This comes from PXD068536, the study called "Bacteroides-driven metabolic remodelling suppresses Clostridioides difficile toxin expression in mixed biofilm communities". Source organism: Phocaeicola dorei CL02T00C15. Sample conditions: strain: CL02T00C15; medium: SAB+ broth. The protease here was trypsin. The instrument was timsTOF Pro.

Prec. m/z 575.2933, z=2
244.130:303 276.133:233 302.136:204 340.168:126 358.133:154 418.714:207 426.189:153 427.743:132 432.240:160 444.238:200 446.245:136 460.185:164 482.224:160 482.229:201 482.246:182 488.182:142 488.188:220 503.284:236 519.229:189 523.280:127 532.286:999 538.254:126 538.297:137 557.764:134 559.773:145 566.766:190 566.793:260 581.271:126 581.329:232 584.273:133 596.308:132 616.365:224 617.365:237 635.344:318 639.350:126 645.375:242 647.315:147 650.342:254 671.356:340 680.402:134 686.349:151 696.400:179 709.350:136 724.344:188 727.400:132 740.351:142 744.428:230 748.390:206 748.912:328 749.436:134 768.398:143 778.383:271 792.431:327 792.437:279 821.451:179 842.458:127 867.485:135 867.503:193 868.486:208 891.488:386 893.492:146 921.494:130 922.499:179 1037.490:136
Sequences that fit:
* EEFQLAGLDK (secure, 99%)
Calculated mass: 1148.5714 Da | Mass error: +0.6 ppm | Share of listed intensity explained: 15% | Measured neutral mass: 1148.572 Da
Fragment ions:
* 891.488 = y8
* 244.130 = y2-H2O
* 503.284 = y5
* 744.428 = y7
* 616.365 = y6
* 432.240 = y4
* 647.315 = b5
* 446.245 = y8++
* 727.400 = y7-NH3